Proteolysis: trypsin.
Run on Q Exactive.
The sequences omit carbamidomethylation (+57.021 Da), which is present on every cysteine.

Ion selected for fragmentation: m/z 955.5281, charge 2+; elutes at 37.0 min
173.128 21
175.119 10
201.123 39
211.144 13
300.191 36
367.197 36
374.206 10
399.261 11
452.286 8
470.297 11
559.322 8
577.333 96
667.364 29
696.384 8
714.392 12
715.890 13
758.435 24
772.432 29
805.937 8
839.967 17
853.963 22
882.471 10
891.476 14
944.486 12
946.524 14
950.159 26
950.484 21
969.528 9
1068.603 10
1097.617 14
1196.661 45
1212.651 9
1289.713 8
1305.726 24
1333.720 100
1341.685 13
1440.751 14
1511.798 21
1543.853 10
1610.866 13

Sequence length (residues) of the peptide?
Its length is 17 residues.

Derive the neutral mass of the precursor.
In daltons, 1909.042, from (m/z − 1.00728) × 2.

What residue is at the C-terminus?
Lysine, written K.

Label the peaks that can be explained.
{"a2": 173.128, "b2": 201.123, "PL internal": 211.144, "b3": 300.191, "y3": 367.197, "PLY internal": 374.206, "b4": 399.261, "b5-H2O": 452.286, "b5": 470.297, "y5": 577.333, "b12(2+)": 667.364, "y6": 714.392, "b13(2+)": 715.890, "b14(2+)": 772.432, "y14(2+)": 805.937, "b15(2+)": 853.963, "b16(2+)": 882.471, "parent-H2O(2+)": 946.524, "b9": 969.528, "b10": 1068.603, "y9": 1097.617, "b11": 1196.661, "y10": 1212.651, "a12": 1305.726, "b12": 1333.720, "y11": 1341.685, "y12": 1440.751, "y13": 1511.798, "b14": 1543.853, "y14": 1610.866}

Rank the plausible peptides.
TVVVAVEDRVQHPLYGK 99%

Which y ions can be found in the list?
y3, y5, y6, y9, y10, y11, y12, y13 and y14.

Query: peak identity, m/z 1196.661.
At m/z 1196.661: b11, corresponding to the first 11 residues (TVVVAVEDRVQ), charge 1+.

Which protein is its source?
Small ribosomal subunit protein uS17 (rpsQ, Q0RRR2), residues 42 to 58.